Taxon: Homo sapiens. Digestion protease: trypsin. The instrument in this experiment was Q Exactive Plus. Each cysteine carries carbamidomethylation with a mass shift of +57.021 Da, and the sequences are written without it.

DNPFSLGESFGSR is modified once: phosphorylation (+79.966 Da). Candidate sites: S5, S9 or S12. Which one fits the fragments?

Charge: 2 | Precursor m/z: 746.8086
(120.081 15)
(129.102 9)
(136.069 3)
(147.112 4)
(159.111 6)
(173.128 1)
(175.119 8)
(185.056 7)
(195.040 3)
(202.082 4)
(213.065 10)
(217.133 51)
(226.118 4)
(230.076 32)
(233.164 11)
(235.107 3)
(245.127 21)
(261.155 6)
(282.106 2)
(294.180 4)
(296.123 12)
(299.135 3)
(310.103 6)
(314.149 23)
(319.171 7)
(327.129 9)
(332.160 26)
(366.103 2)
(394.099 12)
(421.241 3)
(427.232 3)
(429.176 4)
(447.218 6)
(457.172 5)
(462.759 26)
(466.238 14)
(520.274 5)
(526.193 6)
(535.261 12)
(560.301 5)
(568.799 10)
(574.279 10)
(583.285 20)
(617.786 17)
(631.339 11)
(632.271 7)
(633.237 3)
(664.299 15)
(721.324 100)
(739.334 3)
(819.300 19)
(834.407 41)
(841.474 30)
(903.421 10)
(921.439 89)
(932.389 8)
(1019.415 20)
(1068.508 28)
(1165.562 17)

S9 is the site: DNPFSLGES[Phospho]FGSR. Putting the modification on S9 matches y3 at 319.171 and y4 at 466.238; putting it on S12 does not. Looking at y5 at 633.237, y7 at 819.300 and y8 at 932.389, the match is with S9, not with S5.

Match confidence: very high
Labelled peaks: y7-H3PO4 (721.324) | y9-H3PO4 (921.439) | PF-CO internal (217.133) | y8-H3PO4 (834.407) | b2 (230.076) | y10-H3PO4 (1068.508) | PFS internal (332.160) | PFS-H2O internal (314.149) | PF internal (245.127) | y11-H3PO4(2+) (583.285) | y9 (1019.415) | y7 (819.300) | y11-H3PO4 (1165.562) | y6-H3PO4 (664.299) | immonium F (120.081) | y4 (466.238) | y5-H3PO4 (535.261) | b3 (327.129) | y8 (932.389) | y1 (175.119) | y11(2+) (632.271) | y3 (319.171) | b3-NH3 (310.103) | b4-NH3 (457.172) | a2 (202.082) | FS internal (235.107) | a3 (299.135) | y5 (633.237)